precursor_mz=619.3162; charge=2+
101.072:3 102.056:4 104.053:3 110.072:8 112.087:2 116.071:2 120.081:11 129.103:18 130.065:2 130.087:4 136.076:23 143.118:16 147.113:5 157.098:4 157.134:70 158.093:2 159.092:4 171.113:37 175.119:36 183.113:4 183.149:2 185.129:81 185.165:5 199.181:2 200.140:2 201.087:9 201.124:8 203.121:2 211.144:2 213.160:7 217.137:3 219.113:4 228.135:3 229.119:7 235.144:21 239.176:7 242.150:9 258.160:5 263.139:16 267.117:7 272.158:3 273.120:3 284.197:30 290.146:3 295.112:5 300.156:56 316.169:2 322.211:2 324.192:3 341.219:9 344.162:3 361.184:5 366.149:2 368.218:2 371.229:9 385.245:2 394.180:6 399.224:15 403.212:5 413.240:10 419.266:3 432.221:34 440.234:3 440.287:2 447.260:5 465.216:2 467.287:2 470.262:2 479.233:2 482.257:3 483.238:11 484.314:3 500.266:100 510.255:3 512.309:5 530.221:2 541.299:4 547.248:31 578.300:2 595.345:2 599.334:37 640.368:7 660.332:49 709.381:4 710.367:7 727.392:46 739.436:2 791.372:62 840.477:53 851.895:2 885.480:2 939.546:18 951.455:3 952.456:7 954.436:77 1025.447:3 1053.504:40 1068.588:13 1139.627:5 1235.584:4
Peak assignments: {"y1 +R": 175.119, "y2 +D": 290.146, "y3 +A": 361.184, "y4 +A": 432.221, "y5 +D": 547.248, "y6 +I": 660.332, "y7 +M": 791.372, "y8 +Y": 954.436, "y9 +V": 1053.504, "b2 +AI": 185.129, "b3 +V": 284.197, "b4 +Y": 447.260, "b5 +M": 578.300, "y1-NH3": 158.093, "y2-NH3": 273.120, "y5-NH3": 530.221, "a2": 157.134, "a4": 419.266, "IV-CO internal": 185.165, "ID-CO internal": 201.124, "IV internal": 213.160, "ID internal": 229.119, "VY-CO internal": 235.144, "VY internal": 263.139, "YM-CO internal": 267.117, "YM internal": 295.112, "IDA internal": 300.156, "VYM internal": 394.180, "Imm-M": 104.053, "Imm-R-NH3": 112.087, "Imm-Y": 136.076}
Proposed peptides:
1. AIVYMIDAADR (prob. 0.99)
Mods: none
Formula: C54H88N14O17S
Calculated monoisotopic mass: 1236.6173 Da
Mass error: +0.5 ppm
Backbone bonds with an ion: 9 of 10
Measured neutral mass: 1236.618 Da

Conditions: Organism: Homo sapiens. Recorded for this sample: material: bladder tissue; method: LC-MS/MS, Q Exactive HF. Fragmentation type: HCD.